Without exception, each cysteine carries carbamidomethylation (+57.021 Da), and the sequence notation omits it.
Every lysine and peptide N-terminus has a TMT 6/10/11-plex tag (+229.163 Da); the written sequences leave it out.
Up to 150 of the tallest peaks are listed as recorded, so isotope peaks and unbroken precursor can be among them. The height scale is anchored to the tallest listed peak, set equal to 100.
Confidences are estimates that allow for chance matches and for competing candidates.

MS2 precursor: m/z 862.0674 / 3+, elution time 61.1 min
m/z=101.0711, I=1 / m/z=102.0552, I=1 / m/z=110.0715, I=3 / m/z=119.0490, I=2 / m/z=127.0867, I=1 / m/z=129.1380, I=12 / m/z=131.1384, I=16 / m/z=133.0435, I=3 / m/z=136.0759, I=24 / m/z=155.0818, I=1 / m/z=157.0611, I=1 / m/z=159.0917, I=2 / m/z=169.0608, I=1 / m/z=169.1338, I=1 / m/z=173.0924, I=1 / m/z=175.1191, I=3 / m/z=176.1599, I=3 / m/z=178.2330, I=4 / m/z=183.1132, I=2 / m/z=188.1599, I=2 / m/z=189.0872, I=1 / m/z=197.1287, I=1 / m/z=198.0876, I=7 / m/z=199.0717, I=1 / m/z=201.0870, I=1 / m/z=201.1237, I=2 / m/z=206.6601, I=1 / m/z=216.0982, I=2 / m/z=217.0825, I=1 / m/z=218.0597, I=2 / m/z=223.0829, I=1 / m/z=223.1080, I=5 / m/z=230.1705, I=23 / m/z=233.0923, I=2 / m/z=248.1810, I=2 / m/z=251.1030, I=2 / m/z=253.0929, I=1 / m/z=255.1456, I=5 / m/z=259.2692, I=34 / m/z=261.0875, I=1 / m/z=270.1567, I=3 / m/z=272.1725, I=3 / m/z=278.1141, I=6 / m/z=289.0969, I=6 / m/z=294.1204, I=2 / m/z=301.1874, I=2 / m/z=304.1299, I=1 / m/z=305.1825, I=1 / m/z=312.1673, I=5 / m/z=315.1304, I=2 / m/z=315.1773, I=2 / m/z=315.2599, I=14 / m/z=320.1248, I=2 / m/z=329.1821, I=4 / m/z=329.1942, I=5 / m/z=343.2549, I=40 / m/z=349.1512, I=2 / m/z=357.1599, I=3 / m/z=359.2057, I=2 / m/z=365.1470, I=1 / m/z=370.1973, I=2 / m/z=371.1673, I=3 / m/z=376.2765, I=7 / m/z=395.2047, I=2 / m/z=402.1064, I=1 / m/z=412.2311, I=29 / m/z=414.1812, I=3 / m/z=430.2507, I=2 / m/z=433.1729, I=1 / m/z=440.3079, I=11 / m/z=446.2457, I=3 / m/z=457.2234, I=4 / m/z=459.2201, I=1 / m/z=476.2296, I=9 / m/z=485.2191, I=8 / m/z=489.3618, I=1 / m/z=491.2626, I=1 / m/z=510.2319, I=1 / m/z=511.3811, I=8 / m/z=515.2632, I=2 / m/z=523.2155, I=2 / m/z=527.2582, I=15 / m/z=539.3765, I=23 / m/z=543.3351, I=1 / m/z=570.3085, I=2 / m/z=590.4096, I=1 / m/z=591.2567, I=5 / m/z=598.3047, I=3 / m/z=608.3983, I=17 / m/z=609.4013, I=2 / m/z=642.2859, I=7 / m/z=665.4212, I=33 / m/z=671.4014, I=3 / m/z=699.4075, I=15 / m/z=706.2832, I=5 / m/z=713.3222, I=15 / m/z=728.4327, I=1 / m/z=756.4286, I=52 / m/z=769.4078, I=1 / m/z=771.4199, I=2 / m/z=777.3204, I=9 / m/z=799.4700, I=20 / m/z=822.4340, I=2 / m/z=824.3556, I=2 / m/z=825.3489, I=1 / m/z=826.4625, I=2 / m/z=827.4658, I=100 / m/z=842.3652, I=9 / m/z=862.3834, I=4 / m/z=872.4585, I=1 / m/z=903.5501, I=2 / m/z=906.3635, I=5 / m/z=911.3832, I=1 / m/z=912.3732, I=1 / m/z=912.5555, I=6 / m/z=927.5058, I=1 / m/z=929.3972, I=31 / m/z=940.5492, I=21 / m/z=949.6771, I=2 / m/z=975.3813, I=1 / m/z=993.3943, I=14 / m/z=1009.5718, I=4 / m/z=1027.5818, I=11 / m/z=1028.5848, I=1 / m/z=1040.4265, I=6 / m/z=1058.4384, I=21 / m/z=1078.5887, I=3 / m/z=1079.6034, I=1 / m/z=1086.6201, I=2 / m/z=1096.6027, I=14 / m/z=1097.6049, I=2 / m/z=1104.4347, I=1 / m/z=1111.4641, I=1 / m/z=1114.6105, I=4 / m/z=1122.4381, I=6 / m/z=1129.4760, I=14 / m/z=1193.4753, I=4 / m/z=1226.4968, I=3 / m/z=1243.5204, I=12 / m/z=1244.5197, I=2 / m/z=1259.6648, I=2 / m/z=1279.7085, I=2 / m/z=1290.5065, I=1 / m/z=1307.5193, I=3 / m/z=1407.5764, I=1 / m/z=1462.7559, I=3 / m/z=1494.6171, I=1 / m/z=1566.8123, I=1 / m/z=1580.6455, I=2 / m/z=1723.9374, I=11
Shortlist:
- IPVCGAISSYNAESEADDM(+15.99)GPR | 0.99
PTMs: oxidation on M19 | Chemical formula: C104[13C]4H171N28[15N]O40S2 | Theoretical neutral mass: 2583.1784 Da | Precursor error: +0.8 ppm | Cleavages seen: 21 of 21 | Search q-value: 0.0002 | Taxon: Bacillus subtilis | Order not fixed by the main ion series: none
What each peak is:
y1	175.1191
y2	272.1725
y3	329.1942
y4	476.2296
y5	591.2567
y6	706.2832
y7	777.3204
y8	906.3635
y9	993.3943
y10	1122.4381
y11	1193.4753
y12	1307.5193
b1	343.2549
b2	440.3079
b3	539.3765
b4	699.4075
b5	756.4286
b6	827.4658
b7	940.5492
b8	1027.5818
b9	1114.6105
b12	1462.7559
y2-NH3	255.1456
y3-NH3	312.1673
y4-CH4SO	412.2311
y5-CH4SO	527.2582
y6-CH4SO	642.2859
y7-CH4SO	713.3222
y8-CH4SO	842.3652
y9-CH4SO	929.3972
y9-H2O	975.3813
y10-CH4SO	1058.4384
y10-H2O	1104.4347
y11-CH4SO	1129.4760
y12-CH4SO	1243.5204
y15-CH4SO	1580.6455
b8-H2O	1009.5718
b9-H2O	1096.6027
b10-H2O	1259.6648
a1	315.2599
a3	511.3811
a5	728.4327
a6	799.4700
a7	912.5555
a9	1086.6201
GP-CO internal	127.0867
GP internal	155.0818
PV-CO internal	169.1338
AE-CO internal	173.0924
IS-H2O internal	183.1132
ES-CO internal	189.0872
PV internal	197.1287
ES-H2O internal	199.0717
AE internal	201.0870
IS internal	201.1237
ES internal	217.0825
CG internal	218.0597
SY-CO internal	223.1080
SY-H2O internal	233.0923
SY internal	251.1030
YN internal	278.1141
CGA internal	289.0969
NAE internal	315.1304
GAIS internal	329.1821
YNA internal	349.1512
PVC internal	357.1599
SYN internal	365.1470
PVCG internal	414.1812
PVCGA internal	485.2191
PVCGAI internal	598.3047
imm E	102.0552
imm C(cam)	133.0435
imm Y	136.0759
intact tag	230.1705
reporter ion	129.1380
reporter ion	131.1384
b8 M+1	1028.5848
b9-H2O M+1	1097.6049
y12-CH4SO M+1	1244.5197

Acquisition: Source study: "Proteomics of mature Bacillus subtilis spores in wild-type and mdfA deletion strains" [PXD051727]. Organism of origin: Bacillus subtilis PY79. The sample: strain: PY79; material: mature spores; extract: high pH reversed-phase peptide fraction; fraction: 2. The digesting enzyme was trypsin. Acquisition was done on Orbitrap Fusion.